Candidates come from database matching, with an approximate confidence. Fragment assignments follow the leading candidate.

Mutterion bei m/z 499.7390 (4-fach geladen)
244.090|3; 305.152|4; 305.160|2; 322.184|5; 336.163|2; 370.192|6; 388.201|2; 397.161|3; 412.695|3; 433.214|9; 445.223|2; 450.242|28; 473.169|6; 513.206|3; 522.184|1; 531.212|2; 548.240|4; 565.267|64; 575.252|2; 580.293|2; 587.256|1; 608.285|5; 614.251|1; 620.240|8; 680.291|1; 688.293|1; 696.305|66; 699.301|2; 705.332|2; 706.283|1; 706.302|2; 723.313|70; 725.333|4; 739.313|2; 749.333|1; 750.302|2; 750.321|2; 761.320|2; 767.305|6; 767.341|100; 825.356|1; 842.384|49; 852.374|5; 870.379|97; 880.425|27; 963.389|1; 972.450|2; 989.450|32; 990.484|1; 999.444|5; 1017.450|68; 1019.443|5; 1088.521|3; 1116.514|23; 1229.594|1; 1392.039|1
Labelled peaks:
m/z 322.184: y2 +FR
m/z 450.242: y3 +Q
m/z 565.267: y4 +D
m/z 696.305: y5 +M
m/z 767.341: y6 +A
m/z 880.425: y7 +I
m/z 388.201: b3 +HLH
m/z 445.223: b4 +G
m/z 608.285: b5 +Y
m/z 723.313: b6 +D
m/z 870.379: b7 +F
m/z 1017.450: b8 +F
m/z 1116.514: b9 +V
m/z 1229.594: b10 +I
m/z 305.160: y2-NH3
m/z 433.214: y3-NH3
m/z 548.240: y4-NH3
m/z 749.333: y6-H2O
m/z 750.321: y6-NH3
m/z 370.192: b3-H2O
m/z 852.374: b7-H2O
m/z 999.444: b8-H2O
m/z 580.293: a5
m/z 842.384: a7
m/z 989.450: a8
m/z 1088.521: a9
m/z 244.090: internal-DQ
m/z 473.169: internal-HGYD
Match: HLHGYDFFVIAMDQFR (prob. 0.99)
Formula: C94H130N24O23S | Calculated monoisotopic mass: 1994.9461 Da | Mass error: -9.6 ppm | Cleavages seen: 12 of 15 | Cleavage: one end was not made by the enzyme | Order not shown by the fragments: H1-H3, F15-R16

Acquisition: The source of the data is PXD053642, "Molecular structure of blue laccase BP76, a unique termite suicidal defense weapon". This one is from Neocapritermes taracua. Protein digestion was performed with trypsin. Tandem mass spectra were obtained on timsTOF SCP.